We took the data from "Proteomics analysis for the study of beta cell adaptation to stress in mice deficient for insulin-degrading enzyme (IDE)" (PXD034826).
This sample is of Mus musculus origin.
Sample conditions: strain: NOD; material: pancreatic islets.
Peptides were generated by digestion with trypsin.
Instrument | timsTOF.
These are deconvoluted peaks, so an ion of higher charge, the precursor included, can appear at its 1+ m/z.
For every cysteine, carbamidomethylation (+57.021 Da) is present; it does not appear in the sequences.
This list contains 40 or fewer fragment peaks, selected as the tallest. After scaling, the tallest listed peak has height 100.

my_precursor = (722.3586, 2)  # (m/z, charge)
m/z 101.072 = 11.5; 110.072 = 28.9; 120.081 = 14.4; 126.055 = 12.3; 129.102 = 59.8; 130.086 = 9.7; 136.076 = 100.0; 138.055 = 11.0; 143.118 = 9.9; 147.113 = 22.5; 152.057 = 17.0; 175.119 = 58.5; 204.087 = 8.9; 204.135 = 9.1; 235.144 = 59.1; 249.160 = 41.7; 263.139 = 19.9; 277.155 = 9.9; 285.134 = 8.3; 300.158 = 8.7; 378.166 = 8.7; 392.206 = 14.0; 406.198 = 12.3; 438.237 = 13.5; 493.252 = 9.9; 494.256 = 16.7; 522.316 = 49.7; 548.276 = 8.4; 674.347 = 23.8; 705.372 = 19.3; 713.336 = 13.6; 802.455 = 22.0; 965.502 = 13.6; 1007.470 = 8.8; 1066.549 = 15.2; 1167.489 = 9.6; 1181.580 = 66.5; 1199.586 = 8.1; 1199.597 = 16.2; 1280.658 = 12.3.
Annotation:
175.119 → y1 +R
674.347 → y5
965.502 → y7 +YK
1066.549 → y8 +T
1181.580 → y9 +D
1280.658 → y10 +V
263.139 → b2 +YV
378.166 → b3 +D
235.144 → a2
101.072 → immonium Q
136.076 → immonium Y
Best hit: YVDTYKEELQR - 0.99
Modified residues: none | Elemental formula: C64H98N16O22 | Precursor error: -1.0 ppm | Bond coverage: 6 of 10 | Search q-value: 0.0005 | Protein match: Torsin-3A (Tor3a, Q9ER38) | Residues: 196-206 | Species: Mus musculus | Order taken from the database: Y5-K6, E7-Q10